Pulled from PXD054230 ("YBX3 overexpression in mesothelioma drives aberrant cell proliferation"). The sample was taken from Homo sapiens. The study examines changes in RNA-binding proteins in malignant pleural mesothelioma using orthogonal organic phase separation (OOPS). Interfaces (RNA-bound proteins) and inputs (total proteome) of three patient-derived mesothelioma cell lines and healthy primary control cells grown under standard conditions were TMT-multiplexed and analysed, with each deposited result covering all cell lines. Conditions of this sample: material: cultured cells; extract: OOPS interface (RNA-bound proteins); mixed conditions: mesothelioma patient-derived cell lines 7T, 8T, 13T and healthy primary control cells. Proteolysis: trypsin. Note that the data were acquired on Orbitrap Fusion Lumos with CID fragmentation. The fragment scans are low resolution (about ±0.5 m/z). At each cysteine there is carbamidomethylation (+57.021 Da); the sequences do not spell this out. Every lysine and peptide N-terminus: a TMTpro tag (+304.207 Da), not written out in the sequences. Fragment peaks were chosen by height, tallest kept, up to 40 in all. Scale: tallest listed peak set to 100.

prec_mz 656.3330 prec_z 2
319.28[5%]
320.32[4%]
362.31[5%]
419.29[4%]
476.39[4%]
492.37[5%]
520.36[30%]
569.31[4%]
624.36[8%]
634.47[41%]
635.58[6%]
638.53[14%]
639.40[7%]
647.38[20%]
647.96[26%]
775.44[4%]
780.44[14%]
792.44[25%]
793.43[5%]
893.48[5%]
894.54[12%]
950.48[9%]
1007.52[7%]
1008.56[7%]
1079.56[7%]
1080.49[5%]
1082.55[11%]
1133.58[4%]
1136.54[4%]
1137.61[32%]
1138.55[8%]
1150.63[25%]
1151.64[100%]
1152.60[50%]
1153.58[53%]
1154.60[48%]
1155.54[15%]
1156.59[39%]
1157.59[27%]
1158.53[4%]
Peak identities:
362.31	b1
419.29	b2
492.37	a3
520.36	b3
647.38	prec-18^2
775.44	y6-17
780.44	b5
792.44	y6
793.43	y6 M+1
893.48	y7
894.54	b6
950.48	y8
1008.56	b7
1137.61	b8
1138.55	b8 M+1
Leading candidate: GGTPYNNER, 0.99
Modified residues: only the fixed ones
Elemental formula: C49[13C]7H87N15[15N]2O19
Monoisotopic mass: 1310.6540 Da
Share of listed intensity explained: 26%
Bonds covered: 7 of 8
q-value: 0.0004
From protein: Cation-independent mannose-6-phosphate receptor (IGF2R, P11717)
Protein's organism: Homo sapiens
Observed mass: 1310.651 Da